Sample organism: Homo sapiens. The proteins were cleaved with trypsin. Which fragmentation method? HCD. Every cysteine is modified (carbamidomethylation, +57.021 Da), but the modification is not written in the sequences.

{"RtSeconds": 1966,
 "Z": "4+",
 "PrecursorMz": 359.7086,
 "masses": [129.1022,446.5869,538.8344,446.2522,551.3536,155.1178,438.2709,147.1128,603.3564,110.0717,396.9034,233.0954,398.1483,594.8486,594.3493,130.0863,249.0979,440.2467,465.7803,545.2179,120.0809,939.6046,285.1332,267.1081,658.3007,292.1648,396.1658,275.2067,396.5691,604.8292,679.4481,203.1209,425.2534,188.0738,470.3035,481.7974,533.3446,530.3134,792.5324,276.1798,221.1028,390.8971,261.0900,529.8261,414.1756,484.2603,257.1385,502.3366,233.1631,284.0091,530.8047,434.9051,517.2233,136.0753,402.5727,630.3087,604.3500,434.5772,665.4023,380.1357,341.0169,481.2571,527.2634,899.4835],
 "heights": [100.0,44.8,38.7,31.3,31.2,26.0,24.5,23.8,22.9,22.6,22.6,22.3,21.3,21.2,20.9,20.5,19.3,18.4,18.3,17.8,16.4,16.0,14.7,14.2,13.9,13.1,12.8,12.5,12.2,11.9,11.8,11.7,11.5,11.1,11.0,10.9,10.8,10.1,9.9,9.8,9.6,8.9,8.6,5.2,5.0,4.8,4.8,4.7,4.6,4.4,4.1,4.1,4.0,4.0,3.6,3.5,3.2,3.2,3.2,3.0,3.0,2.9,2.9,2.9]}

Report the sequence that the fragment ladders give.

Neutral mass 1434.805 Da (precursor m/z 359.7086, 4+).

y series, read from the C-terminus, starting from water plus a proton (19.018):
y1 147.1128: +128.0950 = K
y2 275.2067: +128.0939 = K
y3 438.2709: +163.0642 = Y
y4 551.3536: +113.0827 = L/I
y5 679.4481: +128.0945 = K
y6 792.5324: +113.0843 = L/I
y7 939.6046: +147.0722 = F
Delta (MH+ - last y): 496.21 = a gap (residues unknown)

Putting the steps together: [gap 496.21]FLKLYKK. This is not a full sequence. I and L are not distinguished.

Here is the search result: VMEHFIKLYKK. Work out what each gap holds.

VMEH weighs 496.210, for the gap of 496.21.
Calculated mass 1434.806 Da; observed 1434.805 Da.

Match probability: 0.99
Assignments: 147.11: y1; 275.21: y2; 438.27: y3; 551.35: y4; 276.18: y4++; 679.45: y5; 792.53: y6; 939.60: y7; 470.30: y7++; 538.83: y8++; 603.36: y9++; 402.57: y9+++; 446.25: y10+++; 129.10: y1-H2O; 130.09: y1-NH3; 533.34: y4-H2O; 594.35: y9-H2O++; 203.12: a2; 233.10: ME-CO internal; 249.10: EH-H2O internal; 257.14: HF-CO internal; 261.09: ME internal; 267.11: EH internal; 285.13: HF internal; 292.16: YK internal; 380.14: MEH-H2O internal; 396.17: EHF-H2O internal; 398.15: MEH internal; 414.18: EHF internal; 502.34: FIKL internal; 527.26: EHFI internal; 545.22: MEHF internal; 110.07: Imm-H; 120.08: Imm-F; 136.08: Imm-Y; 446.59: y10+++ M+1; 594.85: y9-H2O++ M+1